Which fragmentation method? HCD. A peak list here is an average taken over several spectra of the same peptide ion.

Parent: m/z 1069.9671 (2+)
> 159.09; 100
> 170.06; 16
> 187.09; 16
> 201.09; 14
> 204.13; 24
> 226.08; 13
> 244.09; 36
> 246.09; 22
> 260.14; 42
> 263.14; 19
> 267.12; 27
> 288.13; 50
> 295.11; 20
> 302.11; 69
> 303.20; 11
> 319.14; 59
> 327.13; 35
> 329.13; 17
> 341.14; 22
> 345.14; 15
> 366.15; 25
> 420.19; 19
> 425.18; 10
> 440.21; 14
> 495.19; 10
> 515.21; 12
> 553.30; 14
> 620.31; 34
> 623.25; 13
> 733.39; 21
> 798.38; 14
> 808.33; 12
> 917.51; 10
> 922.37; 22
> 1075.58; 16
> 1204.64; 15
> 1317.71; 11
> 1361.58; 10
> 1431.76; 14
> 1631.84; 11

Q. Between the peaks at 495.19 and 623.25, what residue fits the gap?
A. The spacing comes out at 128.06. That corresponds to glutamine (Q), residue mass 128.06.

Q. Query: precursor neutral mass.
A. Taking the proton mass 1.00728 off the m/z and then multiplying by 2 gives 2137.920 Da.

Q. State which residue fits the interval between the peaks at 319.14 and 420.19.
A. Difference 101.05, in line with threonine (T) (residue mass 101.05).

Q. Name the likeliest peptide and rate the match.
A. MYAEQGGANPDQVLNMTWN (very strong, 99%)

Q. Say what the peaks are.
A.
y2 319.14
y3 420.19
b2 295.11
b3 366.15
b4 495.19
b5 623.25
b8 808.33
b9 922.37
b13 1361.58
y2-NH3 302.11
a2 267.12
internal AE 201.09
internal DQ 244.09
internal NM 246.09
internal TW-CO 260.14
internal TW 288.13
internal NPD 327.13
internal PDQ 341.14
internal PDQV 440.21
internal PDQVL 553.30
immonium W 159.09

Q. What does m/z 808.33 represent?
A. The annotation at m/z 808.33 is b8, which stands for the first 8 residues (MYAEQGGA), charge 1+.

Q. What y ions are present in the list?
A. y2 and y3.

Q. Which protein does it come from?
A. Formate dehydrogenase-O major subunit (fdoG, P32176), residues 663 to 681.